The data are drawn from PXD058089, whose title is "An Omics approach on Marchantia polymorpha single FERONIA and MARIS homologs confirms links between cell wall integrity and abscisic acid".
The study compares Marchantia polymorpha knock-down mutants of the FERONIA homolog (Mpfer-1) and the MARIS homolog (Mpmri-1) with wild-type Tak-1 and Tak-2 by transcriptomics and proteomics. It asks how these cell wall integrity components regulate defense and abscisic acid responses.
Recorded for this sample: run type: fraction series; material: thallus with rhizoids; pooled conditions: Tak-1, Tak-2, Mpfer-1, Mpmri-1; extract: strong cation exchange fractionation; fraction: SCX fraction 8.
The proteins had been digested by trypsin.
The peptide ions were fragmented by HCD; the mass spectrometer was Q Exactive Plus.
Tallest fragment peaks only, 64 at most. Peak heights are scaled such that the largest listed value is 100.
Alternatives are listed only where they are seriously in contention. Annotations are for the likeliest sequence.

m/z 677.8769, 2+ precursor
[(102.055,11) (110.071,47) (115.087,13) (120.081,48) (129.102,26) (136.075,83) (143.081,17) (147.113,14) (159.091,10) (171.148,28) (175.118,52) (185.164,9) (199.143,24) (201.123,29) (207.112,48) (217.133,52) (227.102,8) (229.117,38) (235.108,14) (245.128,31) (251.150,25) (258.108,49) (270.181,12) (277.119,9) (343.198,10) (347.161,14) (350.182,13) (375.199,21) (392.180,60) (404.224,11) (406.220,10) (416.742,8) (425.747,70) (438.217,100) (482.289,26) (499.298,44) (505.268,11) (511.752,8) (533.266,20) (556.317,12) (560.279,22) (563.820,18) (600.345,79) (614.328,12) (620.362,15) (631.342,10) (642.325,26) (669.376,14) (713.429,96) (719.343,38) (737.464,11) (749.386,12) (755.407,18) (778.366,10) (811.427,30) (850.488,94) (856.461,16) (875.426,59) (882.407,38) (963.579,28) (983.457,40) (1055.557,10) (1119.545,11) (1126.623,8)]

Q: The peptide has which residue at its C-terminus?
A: Arginine, R.

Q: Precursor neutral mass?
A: First m/z − 1.00728, then × 2: 1353.739 Da.

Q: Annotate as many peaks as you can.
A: 175.118 is y1; 499.298 is y4; 600.345 is y5; 713.429 is y6; 850.488 is y7; 425.747 is y7^2+; 963.579 is y8; 482.289 is y8^2+; 563.820 is y9^2+; 620.362 is y10^2+; 229.117 is b2; 392.180 is b3; 505.268 is b4; 642.325 is b5; 755.407 is b6; 856.461 is b7; 416.742 is y7-18^2+; 201.123 is a2; 614.328 is a5; 251.150 is int. LH; 110.071 is imm(H); 136.075 is imm(Y)

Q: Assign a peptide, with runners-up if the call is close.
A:
1. DLYLHLTPVQR: 99%
Probable co-eluting peptide: AADLTYWESAAR [z=2] - 143.081 is b2; 258.108 is b3; 404.224 is y4; 533.266 is y5; 719.343 is y6; 882.407 is y7; 983.457 is y8